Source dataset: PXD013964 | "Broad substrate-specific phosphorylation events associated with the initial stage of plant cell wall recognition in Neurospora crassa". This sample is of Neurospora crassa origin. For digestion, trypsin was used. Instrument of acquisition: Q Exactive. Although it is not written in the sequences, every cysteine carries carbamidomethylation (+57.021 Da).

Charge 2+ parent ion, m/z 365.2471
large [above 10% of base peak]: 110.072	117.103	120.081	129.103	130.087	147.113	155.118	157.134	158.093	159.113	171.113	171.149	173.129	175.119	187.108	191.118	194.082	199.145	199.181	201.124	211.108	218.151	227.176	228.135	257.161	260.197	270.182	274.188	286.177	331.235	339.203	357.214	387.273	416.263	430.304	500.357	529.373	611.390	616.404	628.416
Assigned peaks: 147.113 [y1+], 260.197 [y2+], 331.235 [y3+], 430.304 [y4+], 529.373 [y5+], 616.404 [y6+], 201.124 [b2+], 129.103 [y1-H2O+], 130.087 [y1-NH3+], 173.129 [a2+], 270.182 [internal VVA], 286.177 [internal SVV], 357.214 [internal SVVA]
Top candidate: LSVVAIK (near certain, 99%)
Modified residues: none; Elemental formula: C34H64N8O9; Calculated mass: 728.4796 Da; Mass error: +0.0 ppm; Bond coverage: 6 of 6; From protein: Elongator complex protein 2 (NCU04176, Q1K7E9); Position in protein: 841-847; Order not fixed by the main ion series: none